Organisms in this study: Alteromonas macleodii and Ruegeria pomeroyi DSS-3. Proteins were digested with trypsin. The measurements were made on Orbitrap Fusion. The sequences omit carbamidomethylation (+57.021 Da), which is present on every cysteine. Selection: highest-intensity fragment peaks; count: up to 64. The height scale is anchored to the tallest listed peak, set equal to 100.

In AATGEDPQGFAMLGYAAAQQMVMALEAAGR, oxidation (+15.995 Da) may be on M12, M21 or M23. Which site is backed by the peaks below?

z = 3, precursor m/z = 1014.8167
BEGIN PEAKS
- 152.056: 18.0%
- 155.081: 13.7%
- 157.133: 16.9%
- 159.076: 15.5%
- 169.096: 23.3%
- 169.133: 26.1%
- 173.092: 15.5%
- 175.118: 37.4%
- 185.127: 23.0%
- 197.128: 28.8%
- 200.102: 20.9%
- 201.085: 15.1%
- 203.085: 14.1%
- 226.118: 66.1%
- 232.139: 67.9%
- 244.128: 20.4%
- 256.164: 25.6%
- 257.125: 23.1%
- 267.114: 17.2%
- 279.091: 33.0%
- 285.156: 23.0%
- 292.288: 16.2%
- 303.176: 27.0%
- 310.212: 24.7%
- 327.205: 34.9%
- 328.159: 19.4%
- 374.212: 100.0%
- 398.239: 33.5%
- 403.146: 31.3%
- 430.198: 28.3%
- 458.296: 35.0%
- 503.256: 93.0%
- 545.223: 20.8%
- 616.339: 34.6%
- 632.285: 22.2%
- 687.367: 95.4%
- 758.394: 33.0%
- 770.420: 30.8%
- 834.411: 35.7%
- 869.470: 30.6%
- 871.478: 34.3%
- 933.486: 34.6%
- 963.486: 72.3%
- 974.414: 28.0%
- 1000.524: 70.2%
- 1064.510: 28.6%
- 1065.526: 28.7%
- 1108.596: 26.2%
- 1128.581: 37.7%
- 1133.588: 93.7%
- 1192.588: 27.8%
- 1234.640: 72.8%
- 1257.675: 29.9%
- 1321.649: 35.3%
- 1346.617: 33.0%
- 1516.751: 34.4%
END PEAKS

Localization to M23 is in line with y8 at 834.411 and y9 at 933.486; localization to M21 is not. On the basis of y8 at 834.411, y9 at 933.486 and b14 at 1346.617, the site that fits is M23, not M12. The modified site is M23, giving AATGEDPQGFAMLGYAAAQQMVM[Oxidation]ALEAAGR.

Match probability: 90%
What each peak is:
y1 175.118
y2 232.139
y3 303.176
y4 374.212
y5 503.256
y6 616.339
y7 687.367
y8 834.411
y9 933.486
y10 1064.510
y11 1192.588
b3 244.128
b5 430.198
b6 545.223
b10 974.414
b14 1346.617
y10-CH4SO 1000.524
y11-CH4SO 1128.581
b3-H2O 226.118
AT-H2O internal 155.081
AL-CO internal 157.133
TG internal 159.076
AT internal 173.092
AL internal 185.127
AQ internal 200.102
EA internal 201.085
AM internal 203.085
QQ internal 257.125
AQQ internal 328.159
TGED internal 403.146
PQGFAM internal 632.285